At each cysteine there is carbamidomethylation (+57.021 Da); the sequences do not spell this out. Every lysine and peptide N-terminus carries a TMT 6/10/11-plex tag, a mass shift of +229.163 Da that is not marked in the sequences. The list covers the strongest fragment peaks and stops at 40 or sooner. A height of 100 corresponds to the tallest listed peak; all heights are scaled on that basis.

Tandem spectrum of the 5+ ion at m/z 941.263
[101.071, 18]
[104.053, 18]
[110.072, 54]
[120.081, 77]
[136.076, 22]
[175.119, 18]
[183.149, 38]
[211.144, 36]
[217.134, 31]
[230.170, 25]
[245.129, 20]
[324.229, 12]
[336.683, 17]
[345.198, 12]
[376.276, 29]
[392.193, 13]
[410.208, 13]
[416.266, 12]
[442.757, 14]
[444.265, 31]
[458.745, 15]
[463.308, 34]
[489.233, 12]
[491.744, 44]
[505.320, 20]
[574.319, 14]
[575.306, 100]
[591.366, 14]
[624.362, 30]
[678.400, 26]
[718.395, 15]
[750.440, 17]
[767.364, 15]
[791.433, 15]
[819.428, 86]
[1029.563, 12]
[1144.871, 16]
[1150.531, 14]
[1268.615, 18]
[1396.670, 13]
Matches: {"N(deam)VMPFPLLEPFNFHDVFQPFYDMIHQAQQAMDAHLQR": "strong, 90%"}
Matched intensity: 70% | Backbone bonds with an ion: 12 of 36 | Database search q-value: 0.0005 | Neutral mass: 4701.279 Da
Identified fragments:
175.119: y1 +R
416.266: y3 +LQ
624.362: y5 +AH
1268.615: y11
1396.670: y12 +Q
767.364: y13²⁺ +H
1150.531: y19²⁺
345.198: b1 +N(deam)
444.265: b2 +V
575.306: b3 +M
819.428: b5 +PF
1029.563: b7 +PL
791.433: a5
183.149: internal-PL-CO
211.144: internal-PL
217.134: internal-PF-CO
245.129: internal-PF
324.229: internal-PLL
101.071: immonium Q
104.053: immonium M
110.072: immonium H
120.081: immonium F
136.076: immonium Y
230.170: tag ion

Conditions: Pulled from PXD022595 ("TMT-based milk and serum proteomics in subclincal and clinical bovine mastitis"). Sample from Bos taurus. Sample conditions: material: serum. The peptides result from digestion with trypsin. Instrument of acquisition: Q Exactive.